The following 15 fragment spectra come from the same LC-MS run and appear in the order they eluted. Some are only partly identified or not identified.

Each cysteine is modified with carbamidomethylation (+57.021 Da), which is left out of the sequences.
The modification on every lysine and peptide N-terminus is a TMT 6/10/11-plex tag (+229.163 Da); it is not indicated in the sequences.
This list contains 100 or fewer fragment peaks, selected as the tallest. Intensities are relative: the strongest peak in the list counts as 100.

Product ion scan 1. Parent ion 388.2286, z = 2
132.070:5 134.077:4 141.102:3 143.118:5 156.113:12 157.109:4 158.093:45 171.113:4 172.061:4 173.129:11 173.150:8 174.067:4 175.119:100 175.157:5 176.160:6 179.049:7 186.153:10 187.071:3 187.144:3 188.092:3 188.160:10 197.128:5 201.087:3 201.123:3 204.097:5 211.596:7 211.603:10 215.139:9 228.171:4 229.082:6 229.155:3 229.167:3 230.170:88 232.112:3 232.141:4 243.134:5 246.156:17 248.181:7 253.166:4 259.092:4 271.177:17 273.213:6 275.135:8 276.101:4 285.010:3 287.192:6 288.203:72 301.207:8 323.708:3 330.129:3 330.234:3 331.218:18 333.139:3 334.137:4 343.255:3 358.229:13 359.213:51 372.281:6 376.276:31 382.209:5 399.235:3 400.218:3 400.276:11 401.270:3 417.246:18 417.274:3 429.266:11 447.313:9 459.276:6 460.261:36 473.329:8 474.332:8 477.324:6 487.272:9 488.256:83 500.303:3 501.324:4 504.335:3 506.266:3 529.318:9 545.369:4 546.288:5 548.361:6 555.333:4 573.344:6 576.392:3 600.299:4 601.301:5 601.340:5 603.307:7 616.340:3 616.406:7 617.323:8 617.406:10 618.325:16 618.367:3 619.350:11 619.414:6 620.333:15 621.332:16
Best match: no confident match

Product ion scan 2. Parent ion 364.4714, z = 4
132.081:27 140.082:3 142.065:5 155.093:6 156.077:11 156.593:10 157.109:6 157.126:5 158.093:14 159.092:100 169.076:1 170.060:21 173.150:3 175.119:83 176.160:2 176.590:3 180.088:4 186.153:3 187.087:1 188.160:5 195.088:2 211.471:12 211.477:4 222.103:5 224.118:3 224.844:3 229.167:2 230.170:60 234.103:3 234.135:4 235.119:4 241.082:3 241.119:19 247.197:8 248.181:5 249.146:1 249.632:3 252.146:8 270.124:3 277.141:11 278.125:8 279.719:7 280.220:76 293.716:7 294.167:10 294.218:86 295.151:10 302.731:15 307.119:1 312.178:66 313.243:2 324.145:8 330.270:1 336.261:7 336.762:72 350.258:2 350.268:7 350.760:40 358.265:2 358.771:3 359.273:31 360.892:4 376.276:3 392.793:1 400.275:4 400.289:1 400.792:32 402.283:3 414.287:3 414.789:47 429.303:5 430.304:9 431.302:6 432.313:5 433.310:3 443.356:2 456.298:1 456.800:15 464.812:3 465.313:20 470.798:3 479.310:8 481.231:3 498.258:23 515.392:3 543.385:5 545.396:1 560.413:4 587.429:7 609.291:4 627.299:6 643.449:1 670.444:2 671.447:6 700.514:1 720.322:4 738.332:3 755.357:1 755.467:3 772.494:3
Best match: KIQEWHR
Confidence in the match: confident
PTMs: only the fixed ones
Formula: C61[13C]8H109N17[15N]2O15
Mass error: +0.4 ppm
Cleavages seen: 6 of 6
Ion assignments: 156.59 -> y2^2 | 157.11 -> y1-18 | 158.09 -> y1-17 | 159.09 -> immonium W | 175.12 -> y1 | 230.17 -> cleaved tag | 241.12 -> y3-17^2 | 249.63 -> y3^2 | 294.17 -> y2-18 | 294.22 -> b1^2 | 295.15 -> y2-17 | 312.18 -> y2 | 324.15 -> internal-WH | 350.76 -> b2^2 | 414.79 -> b3^2 | 470.80 -> b4-17^2 | 479.31 -> b4^2 | 481.23 -> y3-17 | 498.26 -> y3 | 587.43 -> b1 | 609.29 -> y4-18 | 627.30 -> y4 | 700.51 -> b2 | 738.33 -> y5-17 | 755.36 -> y5

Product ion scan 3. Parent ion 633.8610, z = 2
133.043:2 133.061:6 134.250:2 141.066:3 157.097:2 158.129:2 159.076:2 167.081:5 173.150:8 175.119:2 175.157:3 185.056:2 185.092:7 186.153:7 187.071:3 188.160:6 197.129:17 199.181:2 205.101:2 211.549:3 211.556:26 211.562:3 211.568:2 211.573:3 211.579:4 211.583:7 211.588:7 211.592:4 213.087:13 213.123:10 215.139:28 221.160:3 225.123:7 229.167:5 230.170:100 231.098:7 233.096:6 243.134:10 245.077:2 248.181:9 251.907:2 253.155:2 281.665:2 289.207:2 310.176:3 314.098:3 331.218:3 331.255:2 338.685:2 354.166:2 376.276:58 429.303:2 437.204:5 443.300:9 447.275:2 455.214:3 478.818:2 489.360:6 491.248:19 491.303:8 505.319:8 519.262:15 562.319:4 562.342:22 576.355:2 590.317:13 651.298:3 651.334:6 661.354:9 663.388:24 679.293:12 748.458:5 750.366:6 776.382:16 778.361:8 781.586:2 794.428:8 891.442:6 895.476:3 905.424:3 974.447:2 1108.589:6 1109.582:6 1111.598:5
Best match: SSDCVIK
Confidence in the match: unlikely
Other candidates: SSDCVLK, unlikely
Ion assignments (top candidate): 133.04 -> immonium C(cam) | 230.17 -> cleaved tag | 289.21 -> a1 | 376.28 -> y1 | 489.36 -> y2 | 519.26 -> b3 | 651.30 -> a4 | 679.29 -> b4 | 748.46 -> y4 | 750.37 -> a5 | 778.36 -> b5 | 891.44 -> b6

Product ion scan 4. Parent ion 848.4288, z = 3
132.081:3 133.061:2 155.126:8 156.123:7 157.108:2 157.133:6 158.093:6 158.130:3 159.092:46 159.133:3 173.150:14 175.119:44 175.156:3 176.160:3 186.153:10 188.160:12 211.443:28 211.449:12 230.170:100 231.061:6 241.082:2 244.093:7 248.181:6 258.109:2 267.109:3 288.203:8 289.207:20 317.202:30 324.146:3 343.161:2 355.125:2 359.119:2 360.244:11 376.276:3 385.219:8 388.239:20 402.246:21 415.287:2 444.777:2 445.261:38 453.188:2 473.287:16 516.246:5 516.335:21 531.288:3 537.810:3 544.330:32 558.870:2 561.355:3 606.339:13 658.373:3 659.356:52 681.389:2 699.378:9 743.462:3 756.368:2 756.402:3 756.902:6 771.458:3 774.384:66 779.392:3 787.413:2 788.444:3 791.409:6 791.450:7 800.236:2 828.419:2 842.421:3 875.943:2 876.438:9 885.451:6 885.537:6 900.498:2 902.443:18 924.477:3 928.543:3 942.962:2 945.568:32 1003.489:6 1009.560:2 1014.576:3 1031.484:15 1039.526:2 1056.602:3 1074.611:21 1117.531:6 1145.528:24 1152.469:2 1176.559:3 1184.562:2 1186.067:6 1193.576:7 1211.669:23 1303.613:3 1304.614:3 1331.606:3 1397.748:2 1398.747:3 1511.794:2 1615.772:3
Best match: no confident match
A peptide near this m/z would explain some peaks: SAGVDDQENWHEGKENIR, 3+, precursor 848.09. Ions: 175.12 -> y1 | 288.20 -> y2 | 388.24 -> b2 | 402.25 -> y3 | 445.26 -> b3 | 531.29 -> y4 | 544.33 -> b4 | 659.36 -> b5 | 774.38 -> b6 | 902.44 -> b7 | 945.57 -> y6 | 1031.48 -> b8 | 1074.61 -> y7 | 1145.53 -> b9 | 1211.67 -> y8 | 1331.61 -> b10 | 1397.75 -> y9 | 1511.79 -> y10

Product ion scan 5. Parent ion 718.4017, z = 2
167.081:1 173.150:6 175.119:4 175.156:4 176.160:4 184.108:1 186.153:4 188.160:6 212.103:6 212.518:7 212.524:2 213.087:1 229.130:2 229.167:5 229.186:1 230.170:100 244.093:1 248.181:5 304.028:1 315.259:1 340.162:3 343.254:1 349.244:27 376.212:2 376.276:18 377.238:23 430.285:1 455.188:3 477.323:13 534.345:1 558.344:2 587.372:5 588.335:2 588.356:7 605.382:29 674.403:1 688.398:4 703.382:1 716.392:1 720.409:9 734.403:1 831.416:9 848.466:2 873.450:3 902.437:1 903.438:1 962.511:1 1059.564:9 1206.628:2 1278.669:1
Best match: NCVLDQTK
Confidence in the match: likely
Ion assignments: 230.17 -> cleaved tag | 376.28 -> y1 | 477.32 -> y2 | 587.37 -> y3-18 | 588.36 -> y3-17 | 605.38 -> y3 | 688.40 -> a4 | 703.38 -> y4-17 | 716.39 -> b4 | 720.41 -> y4 | 831.42 -> b5

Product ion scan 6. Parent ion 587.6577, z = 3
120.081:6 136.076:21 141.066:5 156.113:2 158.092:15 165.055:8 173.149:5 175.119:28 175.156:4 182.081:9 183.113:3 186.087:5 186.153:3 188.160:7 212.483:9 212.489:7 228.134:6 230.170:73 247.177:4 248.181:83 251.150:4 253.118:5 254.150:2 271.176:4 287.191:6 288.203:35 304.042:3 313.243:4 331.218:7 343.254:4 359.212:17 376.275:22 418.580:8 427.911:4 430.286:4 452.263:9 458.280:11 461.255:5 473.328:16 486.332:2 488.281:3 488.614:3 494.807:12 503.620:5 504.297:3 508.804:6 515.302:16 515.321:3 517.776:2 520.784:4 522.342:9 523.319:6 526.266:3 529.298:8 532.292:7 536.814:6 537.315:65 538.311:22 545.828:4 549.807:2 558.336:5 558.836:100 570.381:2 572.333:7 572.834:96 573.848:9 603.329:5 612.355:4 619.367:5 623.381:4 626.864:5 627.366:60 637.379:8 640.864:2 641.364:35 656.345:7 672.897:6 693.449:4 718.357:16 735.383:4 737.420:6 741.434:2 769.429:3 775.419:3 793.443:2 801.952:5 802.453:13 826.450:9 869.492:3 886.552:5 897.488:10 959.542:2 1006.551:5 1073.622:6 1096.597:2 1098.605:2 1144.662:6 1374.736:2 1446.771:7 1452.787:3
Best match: no peptide assigned
A peptide near this m/z would explain some peaks: GSSAADKVVAEIR, 3+, precursor 587.68. Ions: 175.12 -> y1 | 288.20 -> y2 | 461.26 -> b3 | 488.28 -> y4 | 532.29 -> b4 | 603.33 -> b5 | 718.36 -> b6

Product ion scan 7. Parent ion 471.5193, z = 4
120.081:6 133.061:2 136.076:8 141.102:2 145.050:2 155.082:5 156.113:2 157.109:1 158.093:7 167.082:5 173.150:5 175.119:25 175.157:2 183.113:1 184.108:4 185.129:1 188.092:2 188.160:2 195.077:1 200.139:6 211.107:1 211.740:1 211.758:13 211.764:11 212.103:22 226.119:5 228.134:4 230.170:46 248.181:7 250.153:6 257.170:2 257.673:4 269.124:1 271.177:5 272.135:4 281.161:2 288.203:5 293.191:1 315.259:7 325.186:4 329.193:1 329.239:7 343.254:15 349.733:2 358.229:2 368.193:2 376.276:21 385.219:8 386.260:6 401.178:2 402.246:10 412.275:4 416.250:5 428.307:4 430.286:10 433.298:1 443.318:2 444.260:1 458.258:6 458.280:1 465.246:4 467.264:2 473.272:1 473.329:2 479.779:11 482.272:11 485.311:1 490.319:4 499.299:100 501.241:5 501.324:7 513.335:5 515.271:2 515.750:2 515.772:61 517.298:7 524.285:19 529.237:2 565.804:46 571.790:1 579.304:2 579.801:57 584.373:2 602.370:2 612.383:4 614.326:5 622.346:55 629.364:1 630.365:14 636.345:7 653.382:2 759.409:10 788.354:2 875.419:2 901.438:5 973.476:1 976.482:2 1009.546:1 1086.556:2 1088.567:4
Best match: LSAEERDQLLPNLR
Confidence in the match: confident
PTMs: only the fixed ones
Formula: C78[13C]4H140N23[15N]O26
Mass error: +0.3 ppm
Cleavages seen: 13 of 13
Ion assignments: 157.11 -> y1-18 | 158.09 -> y1-17 | 175.12 -> y1 | 184.11 -> internal-PN-28 | 200.14 -> internal-NL-28 | 212.10 -> internal-PN | 228.13 -> internal-NL | 230.17 -> cleaved tag | 250.15 -> y4^2 | 271.18 -> y2-17 | 272.14 -> internal-RD | 288.20 -> y2 | 315.26 -> a1 | 325.19 -> internal-LPN | 343.25 -> b1 | 385.22 -> y3-17 | 401.18 -> internal-ERD | 402.25 -> y3 | 412.28 -> b2-18 | 430.29 -> b2 | 458.26 -> b6^2 | 467.26 -> parent-17^4 | 473.33 -> a3 | 482.27 -> y4-17 | 499.30 -> y4 | 501.32 -> b3 | 515.77 -> b7^2 | 529.24 -> internal-ERDQ | 579.80 -> b8^2 | 602.37 -> a4 | 612.38 -> y5 | 630.37 -> b4 | 636.35 -> b9^2 | 759.41 -> b5

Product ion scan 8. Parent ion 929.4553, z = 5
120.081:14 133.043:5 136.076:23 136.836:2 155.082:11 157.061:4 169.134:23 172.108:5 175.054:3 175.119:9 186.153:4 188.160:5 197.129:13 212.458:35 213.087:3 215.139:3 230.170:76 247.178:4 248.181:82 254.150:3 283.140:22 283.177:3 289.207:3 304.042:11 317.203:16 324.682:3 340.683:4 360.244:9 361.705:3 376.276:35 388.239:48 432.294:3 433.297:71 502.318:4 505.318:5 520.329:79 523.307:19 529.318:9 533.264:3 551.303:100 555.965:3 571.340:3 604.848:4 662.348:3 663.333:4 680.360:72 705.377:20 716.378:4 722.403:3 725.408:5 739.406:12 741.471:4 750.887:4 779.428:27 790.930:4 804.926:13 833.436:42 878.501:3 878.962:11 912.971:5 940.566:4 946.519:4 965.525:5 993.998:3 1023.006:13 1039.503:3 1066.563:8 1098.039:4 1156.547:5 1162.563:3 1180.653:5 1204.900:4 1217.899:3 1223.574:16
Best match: unidentified

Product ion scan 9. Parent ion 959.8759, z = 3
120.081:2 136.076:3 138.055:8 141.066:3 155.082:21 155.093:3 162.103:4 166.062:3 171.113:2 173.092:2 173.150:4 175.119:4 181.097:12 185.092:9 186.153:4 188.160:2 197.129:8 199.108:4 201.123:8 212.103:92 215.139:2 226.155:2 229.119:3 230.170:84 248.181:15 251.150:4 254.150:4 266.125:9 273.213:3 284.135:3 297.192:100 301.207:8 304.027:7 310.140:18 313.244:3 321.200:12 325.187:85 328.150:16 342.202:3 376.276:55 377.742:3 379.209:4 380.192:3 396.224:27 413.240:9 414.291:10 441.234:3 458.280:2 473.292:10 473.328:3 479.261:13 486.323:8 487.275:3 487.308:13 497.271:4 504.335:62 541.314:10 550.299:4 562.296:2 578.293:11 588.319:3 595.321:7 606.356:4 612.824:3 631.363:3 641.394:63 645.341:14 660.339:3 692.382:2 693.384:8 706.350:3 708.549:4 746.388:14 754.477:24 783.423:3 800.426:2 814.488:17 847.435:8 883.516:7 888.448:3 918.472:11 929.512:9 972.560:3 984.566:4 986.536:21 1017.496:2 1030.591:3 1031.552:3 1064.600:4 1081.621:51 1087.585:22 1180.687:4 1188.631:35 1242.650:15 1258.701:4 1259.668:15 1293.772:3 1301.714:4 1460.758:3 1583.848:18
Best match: unidentified

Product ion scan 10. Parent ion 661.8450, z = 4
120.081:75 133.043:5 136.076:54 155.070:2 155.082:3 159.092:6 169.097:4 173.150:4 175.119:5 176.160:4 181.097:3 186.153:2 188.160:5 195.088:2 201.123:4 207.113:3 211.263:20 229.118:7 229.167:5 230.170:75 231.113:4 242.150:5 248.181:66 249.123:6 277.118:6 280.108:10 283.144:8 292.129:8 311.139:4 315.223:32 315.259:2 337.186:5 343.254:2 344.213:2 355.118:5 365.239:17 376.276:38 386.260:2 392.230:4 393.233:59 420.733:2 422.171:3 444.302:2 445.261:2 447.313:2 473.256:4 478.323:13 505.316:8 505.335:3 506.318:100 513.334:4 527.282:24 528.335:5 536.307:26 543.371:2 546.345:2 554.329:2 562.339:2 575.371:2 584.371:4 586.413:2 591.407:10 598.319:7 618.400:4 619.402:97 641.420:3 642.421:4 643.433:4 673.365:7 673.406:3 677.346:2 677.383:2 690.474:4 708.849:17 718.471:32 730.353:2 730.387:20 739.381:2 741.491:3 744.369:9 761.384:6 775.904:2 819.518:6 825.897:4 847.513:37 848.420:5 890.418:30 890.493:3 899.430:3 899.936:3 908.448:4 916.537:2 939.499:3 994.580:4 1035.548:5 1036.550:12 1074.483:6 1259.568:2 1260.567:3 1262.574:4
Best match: not identified

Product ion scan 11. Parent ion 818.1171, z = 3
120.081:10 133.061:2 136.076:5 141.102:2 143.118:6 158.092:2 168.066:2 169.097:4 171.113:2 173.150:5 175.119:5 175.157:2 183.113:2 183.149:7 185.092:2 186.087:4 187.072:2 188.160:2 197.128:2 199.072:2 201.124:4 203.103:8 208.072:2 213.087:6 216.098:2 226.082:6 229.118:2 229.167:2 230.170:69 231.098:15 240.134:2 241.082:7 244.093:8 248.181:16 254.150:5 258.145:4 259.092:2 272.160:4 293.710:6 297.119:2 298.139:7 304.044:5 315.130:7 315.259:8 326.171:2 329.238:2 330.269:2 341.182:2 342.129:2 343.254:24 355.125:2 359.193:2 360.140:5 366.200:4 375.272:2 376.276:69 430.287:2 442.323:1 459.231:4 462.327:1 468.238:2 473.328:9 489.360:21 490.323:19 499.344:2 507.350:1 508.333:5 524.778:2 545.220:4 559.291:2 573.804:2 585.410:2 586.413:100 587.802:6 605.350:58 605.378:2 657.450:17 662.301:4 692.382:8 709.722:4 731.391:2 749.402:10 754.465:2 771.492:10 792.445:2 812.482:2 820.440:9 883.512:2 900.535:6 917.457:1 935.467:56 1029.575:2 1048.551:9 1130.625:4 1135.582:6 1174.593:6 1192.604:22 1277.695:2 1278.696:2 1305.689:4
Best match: unknown

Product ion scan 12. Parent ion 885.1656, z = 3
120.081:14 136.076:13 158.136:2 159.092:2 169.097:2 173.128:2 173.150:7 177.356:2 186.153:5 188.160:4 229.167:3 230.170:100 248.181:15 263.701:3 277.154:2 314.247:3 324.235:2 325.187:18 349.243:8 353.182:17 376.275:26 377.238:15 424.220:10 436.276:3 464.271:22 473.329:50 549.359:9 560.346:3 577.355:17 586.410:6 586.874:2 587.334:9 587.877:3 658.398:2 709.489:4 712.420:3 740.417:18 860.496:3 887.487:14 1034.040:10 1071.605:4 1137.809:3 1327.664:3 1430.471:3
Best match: no peptide assigned
A peptide near this m/z would explain some peaks: FSLYFLAYEDKNDIPK, 3+, precursor 884.16. Ions: 376.28 -> y1 | 464.27 -> b2 | 473.33 -> y2 | 577.36 -> b3 | 586.41 -> y3 | 740.42 -> b4 | 887.49 -> b5 | 1071.61 -> b7

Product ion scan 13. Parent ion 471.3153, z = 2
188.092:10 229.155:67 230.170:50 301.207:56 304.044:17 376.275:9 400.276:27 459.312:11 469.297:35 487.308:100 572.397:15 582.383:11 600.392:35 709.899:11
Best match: not identified

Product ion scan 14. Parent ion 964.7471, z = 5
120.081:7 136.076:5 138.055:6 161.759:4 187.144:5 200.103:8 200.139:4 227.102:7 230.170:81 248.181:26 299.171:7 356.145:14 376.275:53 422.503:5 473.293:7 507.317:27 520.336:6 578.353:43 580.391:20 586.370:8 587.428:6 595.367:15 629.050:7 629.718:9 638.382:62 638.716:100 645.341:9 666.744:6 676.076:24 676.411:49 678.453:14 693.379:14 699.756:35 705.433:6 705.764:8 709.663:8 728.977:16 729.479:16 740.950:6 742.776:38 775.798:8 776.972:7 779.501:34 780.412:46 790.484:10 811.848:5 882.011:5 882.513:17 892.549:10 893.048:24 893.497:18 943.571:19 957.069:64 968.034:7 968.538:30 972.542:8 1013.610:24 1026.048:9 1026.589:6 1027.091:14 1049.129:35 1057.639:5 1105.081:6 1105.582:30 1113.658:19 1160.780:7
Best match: unknown

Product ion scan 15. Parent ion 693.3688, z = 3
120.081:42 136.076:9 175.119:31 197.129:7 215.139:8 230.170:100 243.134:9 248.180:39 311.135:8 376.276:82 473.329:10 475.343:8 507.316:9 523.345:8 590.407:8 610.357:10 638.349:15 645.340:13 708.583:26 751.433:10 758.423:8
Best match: no reliable match

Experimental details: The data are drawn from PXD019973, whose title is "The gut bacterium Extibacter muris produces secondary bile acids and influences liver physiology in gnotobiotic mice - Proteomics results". The specimen is from Mus musculus. Recorded for this sample: material: liver. The proteins were cleaved with trypsin. The spectra were recorded on Q Exactive HF.